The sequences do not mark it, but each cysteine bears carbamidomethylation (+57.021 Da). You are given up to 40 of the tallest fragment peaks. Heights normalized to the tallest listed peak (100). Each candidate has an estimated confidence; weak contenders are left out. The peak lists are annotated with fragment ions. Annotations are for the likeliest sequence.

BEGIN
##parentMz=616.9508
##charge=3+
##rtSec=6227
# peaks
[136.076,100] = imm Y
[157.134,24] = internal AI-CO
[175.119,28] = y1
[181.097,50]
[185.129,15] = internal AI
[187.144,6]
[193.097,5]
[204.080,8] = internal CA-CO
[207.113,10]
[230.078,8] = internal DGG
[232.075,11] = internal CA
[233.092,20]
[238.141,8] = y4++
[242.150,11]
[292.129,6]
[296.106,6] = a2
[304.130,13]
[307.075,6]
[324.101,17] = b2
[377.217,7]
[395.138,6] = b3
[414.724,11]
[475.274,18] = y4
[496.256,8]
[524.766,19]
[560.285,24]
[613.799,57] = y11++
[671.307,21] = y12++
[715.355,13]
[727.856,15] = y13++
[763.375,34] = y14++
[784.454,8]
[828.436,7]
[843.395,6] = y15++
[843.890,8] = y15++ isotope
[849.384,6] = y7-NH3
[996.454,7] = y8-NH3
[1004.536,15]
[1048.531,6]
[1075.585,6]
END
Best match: YCAIDGGVFFEDGSRR
Confidence: 0.45
Close rivals: YCALDGGVFFEDGSRR [0.45]
These differ only by I and L, which have the same mass.
Neutral mass: 1847.831 Da

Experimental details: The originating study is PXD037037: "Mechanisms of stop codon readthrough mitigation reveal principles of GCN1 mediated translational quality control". Species in the dataset: Caenorhabditis elegans and Homo sapiens. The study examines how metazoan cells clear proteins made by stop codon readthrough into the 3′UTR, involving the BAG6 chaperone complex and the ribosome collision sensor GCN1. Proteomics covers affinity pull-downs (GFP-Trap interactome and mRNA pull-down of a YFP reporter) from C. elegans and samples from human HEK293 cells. Proteolytic enzyme: trypsin. Mass spectrometer: Q Exactive HF. Fragmentation method: HCD.